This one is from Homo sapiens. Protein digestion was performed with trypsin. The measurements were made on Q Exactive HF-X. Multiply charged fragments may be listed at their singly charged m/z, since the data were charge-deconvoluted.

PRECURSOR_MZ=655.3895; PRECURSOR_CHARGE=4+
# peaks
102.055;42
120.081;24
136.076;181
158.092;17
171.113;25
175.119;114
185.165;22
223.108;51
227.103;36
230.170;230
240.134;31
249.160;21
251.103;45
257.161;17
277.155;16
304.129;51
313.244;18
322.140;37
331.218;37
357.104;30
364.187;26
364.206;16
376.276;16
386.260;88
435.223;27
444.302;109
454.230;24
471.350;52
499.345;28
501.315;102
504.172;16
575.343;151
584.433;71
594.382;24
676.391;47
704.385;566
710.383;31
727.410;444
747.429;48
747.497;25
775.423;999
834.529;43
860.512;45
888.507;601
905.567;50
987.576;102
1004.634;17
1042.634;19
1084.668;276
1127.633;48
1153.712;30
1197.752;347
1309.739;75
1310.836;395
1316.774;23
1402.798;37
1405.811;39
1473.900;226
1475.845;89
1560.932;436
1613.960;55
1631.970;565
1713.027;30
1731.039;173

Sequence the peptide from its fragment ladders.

Converting the precursor at m/z 655.3895 (4+) to neutral mass gives 2617.529 Da.

y series read C-terminus first; origin at water plus a proton (19.018):
y1 175.119: +156.101 = R
y ion 501.315: +326.196 = residues left unassigned
y ion 727.410: +226.095 = a gap, perhaps E + P
y ion 1084.668: +357.258 = K(+229.16)
y ion 1197.752: +113.084 = L/I
y ion 1310.836: +113.084 = L/I
y ion 1473.900: +163.064 = Y
y ion 1560.932: +87.032 = S
y ion 1631.970: +71.038 = A
y ion 1731.039: +99.069 = V
Step from the final y ion to the whole peptide (MH+): 887.50 = residues left unassigned

Reading the b ions from the N-terminus, with a proton (1.007) as the start:
b1 331.218: +330.211 = T with the terminal +229.16
b2 444.302: +113.084 = L/I
b3 575.343: +131.041 = M
b4 704.385: +129.042 = E
b5 775.423: +71.038 = A
b6 888.507: +113.084 = L/I
b7 987.576: +99.069 = V

From these steps alone: (tmt)-TLMEALVASYLLK(tmt){226.095}{326.196}R. Leu and Ile weigh the same, so both are written L.

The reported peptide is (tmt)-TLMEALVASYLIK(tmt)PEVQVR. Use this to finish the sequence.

226.095 Da is PE, whose residues add up to 226.095.
326.196 Da is VQV, whose residues add up to 326.195.
The peptide's calculated mass is 2617.528 Da.

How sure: 0.99
Assignments: 175.119 y1 | 501.315 y4 | 727.410 y6 | 364.206 y6^2+ | 1084.668 y7 | 1197.752 y8 | 1310.836 y9 | 1473.900 y10 | 1560.932 y11 | 1631.970 y12 | 1731.039 y13 | 331.218 b1 | 444.302 b2 | 575.343 b3 | 704.385 b4 | 775.423 b5 | 888.507 b6 | 987.576 b7 | 158.092 y1-NH3 | 257.161 y2-NH3 | 710.383 y6-NH3 | 1613.960 y12-H2O | 1713.027 y13-H2O | 1127.633 b9-H2O | 676.391 a4 | 747.429 a5 | 860.512 a6 | 171.113 internal VA | 223.108 internal SY-CO | 227.103 internal PE | 249.160 internal YL-CO | 251.103 internal SY | 277.155 internal YL | 304.129 internal ASY-H2O | 322.140 internal ASY | 364.187 internal SYL | 435.223 internal ASYL | 454.230 internal PEVQ | 471.350 internal IK(tmt) | 584.433 internal LIK(tmt) | 747.497 internal YLIK(tmt) | 102.055 immonium E | 136.076 immonium Y | 230.170 intact tag